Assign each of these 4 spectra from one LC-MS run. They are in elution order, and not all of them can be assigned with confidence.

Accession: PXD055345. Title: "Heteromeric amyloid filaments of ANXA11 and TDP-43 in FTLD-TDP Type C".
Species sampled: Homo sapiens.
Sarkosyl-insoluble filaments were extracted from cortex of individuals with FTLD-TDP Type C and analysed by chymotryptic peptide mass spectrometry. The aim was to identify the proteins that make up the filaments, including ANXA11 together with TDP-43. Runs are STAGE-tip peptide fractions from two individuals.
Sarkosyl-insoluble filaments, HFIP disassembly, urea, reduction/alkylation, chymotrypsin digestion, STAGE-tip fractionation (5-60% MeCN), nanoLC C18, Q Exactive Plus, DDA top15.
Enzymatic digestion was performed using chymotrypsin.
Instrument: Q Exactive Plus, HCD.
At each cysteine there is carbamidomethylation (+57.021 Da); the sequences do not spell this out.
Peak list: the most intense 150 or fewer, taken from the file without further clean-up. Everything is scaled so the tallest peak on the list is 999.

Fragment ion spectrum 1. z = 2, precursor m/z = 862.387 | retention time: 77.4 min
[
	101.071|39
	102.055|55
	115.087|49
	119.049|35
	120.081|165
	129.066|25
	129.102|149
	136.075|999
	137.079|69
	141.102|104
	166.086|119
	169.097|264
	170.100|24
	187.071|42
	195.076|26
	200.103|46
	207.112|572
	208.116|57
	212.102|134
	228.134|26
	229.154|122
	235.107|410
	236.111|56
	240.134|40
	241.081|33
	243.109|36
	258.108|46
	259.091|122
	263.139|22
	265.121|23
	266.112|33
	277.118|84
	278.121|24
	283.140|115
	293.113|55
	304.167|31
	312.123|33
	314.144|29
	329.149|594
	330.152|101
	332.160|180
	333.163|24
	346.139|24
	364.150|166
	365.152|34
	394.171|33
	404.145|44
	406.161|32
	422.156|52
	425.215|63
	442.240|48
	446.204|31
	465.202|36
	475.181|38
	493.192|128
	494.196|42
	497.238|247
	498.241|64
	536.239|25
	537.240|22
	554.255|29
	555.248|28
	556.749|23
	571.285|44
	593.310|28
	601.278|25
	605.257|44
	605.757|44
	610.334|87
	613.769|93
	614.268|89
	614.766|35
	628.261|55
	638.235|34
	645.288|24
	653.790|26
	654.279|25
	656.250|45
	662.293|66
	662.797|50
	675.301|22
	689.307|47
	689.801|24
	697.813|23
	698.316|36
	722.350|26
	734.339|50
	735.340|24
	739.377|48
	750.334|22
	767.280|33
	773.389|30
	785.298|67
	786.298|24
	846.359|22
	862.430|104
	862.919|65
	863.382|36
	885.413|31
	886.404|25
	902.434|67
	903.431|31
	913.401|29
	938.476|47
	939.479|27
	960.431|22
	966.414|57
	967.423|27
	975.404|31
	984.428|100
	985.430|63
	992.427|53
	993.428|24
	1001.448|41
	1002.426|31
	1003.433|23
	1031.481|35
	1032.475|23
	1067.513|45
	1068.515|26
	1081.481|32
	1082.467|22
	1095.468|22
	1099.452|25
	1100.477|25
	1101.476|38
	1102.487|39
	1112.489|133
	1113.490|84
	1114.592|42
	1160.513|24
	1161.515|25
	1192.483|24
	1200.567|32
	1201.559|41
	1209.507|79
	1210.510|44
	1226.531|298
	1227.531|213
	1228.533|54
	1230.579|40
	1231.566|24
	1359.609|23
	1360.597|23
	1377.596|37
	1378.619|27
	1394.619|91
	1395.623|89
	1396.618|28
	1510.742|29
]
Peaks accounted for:
| m/z | ion |
|---|---|
| 101.071 | Imm-Q |
| 102.055 | Imm-E |
| 120.081 | Imm-F |
| 136.075 | Imm-Y |
| 137.079 | Imm-Y+i |
| 141.102 | PA-CO internal |
| 166.086 | y1 |
| 169.097 | PA internal |
| 170.100 | PA internal+i |
| 200.103 | AQ internal |
| 207.112 | a2 |
| 208.116 | a2+i |
| 212.102 | NP internal |
| 235.107 | b2 |
| 236.111 | b2+i |
| 241.081 | EE-H2O internal |
| 243.109 | QN internal |
| 259.091 | EE internal |
| 277.118 | FE internal |
| 278.121 | FE internal+i |
| 283.140 | NPA internal |
| 293.113 | EY internal |
| 314.144 | AQN internal |
| 329.149 | y2 |
| 330.152 | y2+i |
| 332.160 | PAY internal |
| 333.163 | PAY internal+i |
| 346.139 | b3-H2O |
| 364.150 | b3 |
| 365.152 | b3+i |
| 404.145 | EEY-H2O internal |
| 406.161 | FEE internal |
| 422.156 | EEY internal |
| 442.240 | KAQN internal |
| 446.204 | NPAY internal |
| 475.181 | b4-H2O |
| 493.192 | b4 |
| 494.196 | b4+i |
| 497.238 | y4 |
| 498.241 | y4+i |
| 556.749 | b9²⁺ |
| 605.257 | b10-NH3²⁺ |
| 605.757 | b10-NH3²⁺+i |
| 613.769 | b10²⁺ |
| 614.268 | b10²⁺+i |
| 614.766 | b10²⁺+2i |
| 628.261 | a5 |
| 656.250 | b5 |
| 662.293 | b11²⁺ |
| 662.797 | b11²⁺+i |
| 689.307 | b12-NH3²⁺ |
| 697.813 | b12²⁺ |
| 698.316 | b12²⁺+i |
| 767.280 | b6-H2O |
| 785.298 | b6 |
| 786.298 | b6+i |
| 913.401 | b7 |
| 938.476 | y8 |
| 939.479 | y8+i |
| 966.414 | b8-H2O |
| 967.423 | b8-H2O+i |
| 984.428 | b8 |
| 985.430 | b8+i |
| 1067.513 | y9 |
| 1068.515 | y9+i |
| 1095.468 | b9-NH3 |
| 1112.489 | b9 |
| 1113.490 | b9+i |
| 1209.507 | b10-NH3 |
| 1210.510 | b10-NH3+i |
| 1226.531 | b10 |
| 1227.531 | b10+i |
| 1228.533 | b10+2i |
| 1230.579 | y10 |
| 1359.609 | y11 |
| 1377.596 | b12-NH3 |
| 1394.619 | b12 |
| 1395.623 | b12+i |
| 1396.618 | b12+2i |
Potential peptides:
#1 SFEEYEKAQNPAYF via the M+1 peak 0.99
Calculated monoisotopic mass: 1721.7573 Da
Protein: IQ motif and SEC7 domain-containing protein 2 (IQSEC2, Q5JU85)

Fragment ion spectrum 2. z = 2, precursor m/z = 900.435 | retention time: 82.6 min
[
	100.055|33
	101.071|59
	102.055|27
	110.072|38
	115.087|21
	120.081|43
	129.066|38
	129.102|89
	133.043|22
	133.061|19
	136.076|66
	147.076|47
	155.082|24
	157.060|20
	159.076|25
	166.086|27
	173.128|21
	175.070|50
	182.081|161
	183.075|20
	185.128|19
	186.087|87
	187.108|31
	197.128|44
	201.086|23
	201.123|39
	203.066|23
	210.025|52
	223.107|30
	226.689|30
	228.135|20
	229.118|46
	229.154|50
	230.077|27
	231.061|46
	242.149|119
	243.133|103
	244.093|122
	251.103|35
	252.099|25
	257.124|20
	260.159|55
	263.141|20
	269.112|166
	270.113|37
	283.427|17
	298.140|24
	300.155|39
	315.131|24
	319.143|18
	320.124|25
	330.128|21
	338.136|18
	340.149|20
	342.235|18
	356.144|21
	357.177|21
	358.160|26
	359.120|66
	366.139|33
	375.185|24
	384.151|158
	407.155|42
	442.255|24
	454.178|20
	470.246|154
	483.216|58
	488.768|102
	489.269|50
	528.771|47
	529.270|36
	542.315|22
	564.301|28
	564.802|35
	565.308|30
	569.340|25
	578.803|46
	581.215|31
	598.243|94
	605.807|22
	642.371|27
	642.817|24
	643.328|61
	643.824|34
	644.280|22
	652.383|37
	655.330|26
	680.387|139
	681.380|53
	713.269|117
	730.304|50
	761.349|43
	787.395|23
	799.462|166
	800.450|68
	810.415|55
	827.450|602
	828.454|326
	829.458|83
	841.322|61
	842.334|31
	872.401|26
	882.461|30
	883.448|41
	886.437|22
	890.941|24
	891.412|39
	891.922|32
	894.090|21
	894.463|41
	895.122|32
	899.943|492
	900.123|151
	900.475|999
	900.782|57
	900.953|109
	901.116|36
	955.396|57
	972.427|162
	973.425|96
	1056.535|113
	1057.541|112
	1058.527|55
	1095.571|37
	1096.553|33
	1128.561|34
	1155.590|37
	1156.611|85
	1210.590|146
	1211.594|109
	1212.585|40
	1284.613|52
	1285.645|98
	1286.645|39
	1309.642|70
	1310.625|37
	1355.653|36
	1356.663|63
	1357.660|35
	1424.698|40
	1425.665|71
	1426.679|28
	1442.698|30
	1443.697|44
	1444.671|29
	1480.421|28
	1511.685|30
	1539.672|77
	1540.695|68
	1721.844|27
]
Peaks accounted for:
| m/z | ion |
|---|---|
| 101.071 | Imm-Q |
| 120.081 | Imm-F |
| 186.087 | b2 |
| 242.149 | y2-H2O |
| 243.133 | y2-NH3 |
| 257.124 | b3 |
| 260.159 | y2 |
| 330.128 | DVD internal |
| 357.177 | y3-H2O |
| 358.160 | y3-NH3 |
| 359.120 | DDQ internal |
| 375.185 | y3 |
| 384.151 | PGND internal |
| 470.246 | b5 |
| 483.216 | PGNDV internal |
| 598.243 | PGNDVD internal |
| 605.807 | b12²⁺ |
| 652.383 | a7 |
| 655.330 | b13²⁺ |
| 680.387 | b7 |
| 761.349 | b15-H2O²⁺ |
| 810.415 | b8-NH3 |
| 827.450 | b8 |
| 828.454 | b8+i |
| 829.458 | b8+2i |
| 890.941 | precursor-H2O²⁺ |
| 891.412 | precursor-NH3²⁺ |
| 899.943 | precursor²⁺ |
| 955.396 | y9-NH3 |
| 972.427 | y9 |
| 973.425 | y9+i |
| 1095.571 | b11 |
| 1210.590 | b12 |
| 1211.594 | b12+i |
| 1309.642 | b13 |
| 1424.698 | b14 |
Potential peptides:
#1 ANAGRPLFPGNDVDDQL via the M+1 peak 0.90
Calculated monoisotopic mass: 1797.8646 Da
Protein: Cyclin-dependent kinase 5 (CDK5, Q00535)

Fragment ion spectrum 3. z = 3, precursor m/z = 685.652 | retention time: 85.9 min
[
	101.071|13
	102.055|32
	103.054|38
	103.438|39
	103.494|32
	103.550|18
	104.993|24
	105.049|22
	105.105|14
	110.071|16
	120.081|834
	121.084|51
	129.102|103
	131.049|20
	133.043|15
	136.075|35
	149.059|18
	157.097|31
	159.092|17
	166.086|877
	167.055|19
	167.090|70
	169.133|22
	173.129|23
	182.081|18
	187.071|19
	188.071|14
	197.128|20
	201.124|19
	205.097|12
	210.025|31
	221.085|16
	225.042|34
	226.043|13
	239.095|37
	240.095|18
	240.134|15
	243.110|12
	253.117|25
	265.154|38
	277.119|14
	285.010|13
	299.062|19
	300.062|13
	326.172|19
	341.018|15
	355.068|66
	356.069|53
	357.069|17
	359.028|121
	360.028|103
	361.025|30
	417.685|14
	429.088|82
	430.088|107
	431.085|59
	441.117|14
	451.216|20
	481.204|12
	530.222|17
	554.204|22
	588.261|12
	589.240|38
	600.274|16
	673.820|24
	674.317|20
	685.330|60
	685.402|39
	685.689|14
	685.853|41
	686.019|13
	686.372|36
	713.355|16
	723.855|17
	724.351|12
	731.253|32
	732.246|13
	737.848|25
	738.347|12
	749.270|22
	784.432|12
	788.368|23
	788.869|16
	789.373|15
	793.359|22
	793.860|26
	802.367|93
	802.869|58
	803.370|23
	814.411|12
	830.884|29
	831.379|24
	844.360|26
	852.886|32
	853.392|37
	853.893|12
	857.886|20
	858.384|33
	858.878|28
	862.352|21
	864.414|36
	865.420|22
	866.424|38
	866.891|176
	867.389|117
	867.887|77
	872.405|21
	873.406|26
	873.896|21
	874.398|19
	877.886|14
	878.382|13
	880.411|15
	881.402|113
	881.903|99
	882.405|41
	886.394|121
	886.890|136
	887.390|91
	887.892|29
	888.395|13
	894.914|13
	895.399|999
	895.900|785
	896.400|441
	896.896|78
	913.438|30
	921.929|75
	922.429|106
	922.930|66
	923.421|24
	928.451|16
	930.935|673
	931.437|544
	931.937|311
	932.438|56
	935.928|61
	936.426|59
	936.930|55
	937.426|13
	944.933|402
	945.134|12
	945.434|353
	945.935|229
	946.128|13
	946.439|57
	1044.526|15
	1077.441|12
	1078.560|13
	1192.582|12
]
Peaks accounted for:
| m/z | ion |
|---|---|
| 101.071 | Imm-Q |
| 102.055 | a1 |
| 120.081 | Imm-F |
| 121.084 | Imm-F+i |
| 129.102 | GV-CO internal |
| 133.043 | Imm-C(cam) |
| 157.097 | GV internal |
| 166.086 | y1 |
| 167.090 | y1+i |
| 187.071 | b2 |
| 265.154 | y2 |
| 451.216 | y4 |
| 530.222 | b9-H2O²⁺ |
| 589.240 | b5 |
| 673.820 | b11²⁺ |
| 674.317 | b11²⁺+i |
| 731.253 | b6-H2O |
| 732.246 | b6-NH3 |
| 737.848 | b12²⁺ |
| 738.347 | b12²⁺+i |
| 749.270 | b6 |
| 793.359 | b13-H2O²⁺ |
| 793.860 | b13-NH3²⁺ |
| 802.367 | b13²⁺ |
| 802.869 | b13²⁺+i |
| 803.370 | b13²⁺+2i |
| 857.886 | b14-H2O²⁺ |
| 858.384 | b14-NH3²⁺ |
| 858.878 | b14-NH3²⁺+i |
| 862.352 | b7 |
| 864.414 | y7 |
| 865.420 | y7+i |
| 866.891 | b14²⁺ |
| 867.389 | b14²⁺+i |
| 867.887 | b14²⁺+2i |
| 886.394 | b15-H2O²⁺ |
| 886.890 | b15-H2O²⁺+i |
| 887.390 | b15-H2O²⁺+2i |
| 887.892 | b15-H2O²⁺+3i |
| 895.399 | b15²⁺ |
| 895.900 | b15²⁺+i |
| 896.400 | b15²⁺+2i |
| 896.896 | b15²⁺+3i |
| 935.928 | b16-H2O²⁺ |
| 936.426 | b16-H2O²⁺+i |
| 936.930 | b16-H2O²⁺+2i |
| 937.426 | b16-H2O²⁺+3i |
| 944.933 | b16²⁺ |
| 945.434 | b16²⁺+i |
| 945.935 | b16²⁺+2i |
| 946.439 | b16²⁺+3i |
| 1077.441 | b9 |
| 1078.560 | y9 |
| 1192.582 | y10 |
Potential peptides:
#1 EGMRDCINTIRQEEGVF via the M+1 peak 0.99
Calculated monoisotopic mass: 2052.9357 Da
Protein: Mitochondrial outer membrane protein SLC25A46 (SLC25A46, Q96AG3)

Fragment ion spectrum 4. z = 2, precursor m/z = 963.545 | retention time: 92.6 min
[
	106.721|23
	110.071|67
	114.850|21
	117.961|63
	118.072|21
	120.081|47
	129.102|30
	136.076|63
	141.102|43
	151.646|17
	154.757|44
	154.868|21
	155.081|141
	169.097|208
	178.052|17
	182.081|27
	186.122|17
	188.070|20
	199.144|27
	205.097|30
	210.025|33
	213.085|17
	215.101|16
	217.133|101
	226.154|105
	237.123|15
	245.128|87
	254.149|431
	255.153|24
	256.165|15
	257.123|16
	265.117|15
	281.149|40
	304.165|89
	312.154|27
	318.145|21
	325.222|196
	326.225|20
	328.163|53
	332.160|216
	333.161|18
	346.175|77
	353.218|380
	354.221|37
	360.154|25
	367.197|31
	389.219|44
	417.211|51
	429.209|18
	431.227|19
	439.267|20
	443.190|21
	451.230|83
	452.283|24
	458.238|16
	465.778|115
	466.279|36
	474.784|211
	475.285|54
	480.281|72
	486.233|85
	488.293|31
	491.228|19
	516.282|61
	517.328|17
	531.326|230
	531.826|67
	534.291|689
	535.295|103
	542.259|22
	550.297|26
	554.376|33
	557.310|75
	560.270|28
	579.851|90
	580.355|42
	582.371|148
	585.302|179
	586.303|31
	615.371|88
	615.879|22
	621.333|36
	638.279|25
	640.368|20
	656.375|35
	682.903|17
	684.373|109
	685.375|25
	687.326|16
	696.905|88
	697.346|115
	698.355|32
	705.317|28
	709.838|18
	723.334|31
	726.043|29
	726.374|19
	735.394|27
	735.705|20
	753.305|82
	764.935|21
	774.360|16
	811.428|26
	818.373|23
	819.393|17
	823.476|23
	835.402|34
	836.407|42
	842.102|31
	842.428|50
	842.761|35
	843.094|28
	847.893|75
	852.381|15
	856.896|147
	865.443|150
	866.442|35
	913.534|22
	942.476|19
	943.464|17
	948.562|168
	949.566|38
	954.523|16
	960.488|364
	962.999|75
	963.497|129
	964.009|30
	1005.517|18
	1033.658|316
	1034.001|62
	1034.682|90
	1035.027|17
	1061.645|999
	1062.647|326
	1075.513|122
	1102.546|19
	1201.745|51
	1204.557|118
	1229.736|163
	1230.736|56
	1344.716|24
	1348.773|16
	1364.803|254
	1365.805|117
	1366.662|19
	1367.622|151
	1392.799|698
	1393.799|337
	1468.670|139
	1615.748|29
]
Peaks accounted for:
| m/z | ion |
|---|---|
| 136.076 | Imm-Y |
| 141.102 | PA-CO internal |
| 155.081 | PG internal |
| 169.097 | PA internal |
| 182.081 | y1 |
| 199.144 | VV internal |
| 254.149 | PGV internal |
| 255.153 | PGV internal+i |
| 256.165 | GVV internal |
| 281.149 | y2 |
| 318.145 | YPG internal |
| 332.160 | PAY internal |
| 333.161 | PAY internal+i |
| 353.218 | AIPA internal |
| 354.221 | AIPA internal+i |
| 367.197 | PPTA internal |
| 417.211 | YPGV internal |
| 429.209 | PAYP internal |
| 439.267 | b9²⁺ |
| 465.778 | b10-H2O²⁺ |
| 466.279 | b10-H2O²⁺+i |
| 474.784 | b10²⁺ |
| 475.285 | b10²⁺+i |
| 480.281 | PPTAI internal |
| 486.233 | PAYPG internal |
| 531.326 | b11²⁺ |
| 531.826 | b11²⁺+i |
| 534.291 | y5 |
| 535.295 | y5+i |
| 554.376 | a6 |
| 579.851 | b12²⁺ |
| 580.355 | b12²⁺+i |
| 582.371 | b6 |
| 585.302 | PAYPGV internal |
| 586.303 | PAYPGV internal+i |
| 615.371 | b13²⁺ |
| 615.879 | b13²⁺+i |
| 696.905 | b14²⁺ |
| 764.935 | b16-H2O²⁺ |
| 823.476 | b17²⁺ |
| 865.443 | y8 |
| 866.442 | y8+i |
| 948.562 | b10 |
| 949.566 | b10+i |
| 1061.645 | b11 |
| 1062.647 | b11+i |
| 1201.745 | a13 |
| 1229.736 | b13 |
| 1230.736 | b13+i |
| 1344.716 | y13 |
| 1364.803 | a14 |
| 1365.805 | a14+i |
| 1392.799 | b14 |
| 1393.799 | b14+i |
Potential peptides:
#1 GAVR(+28.03)AVPPTAIPAYPGVVY 0.80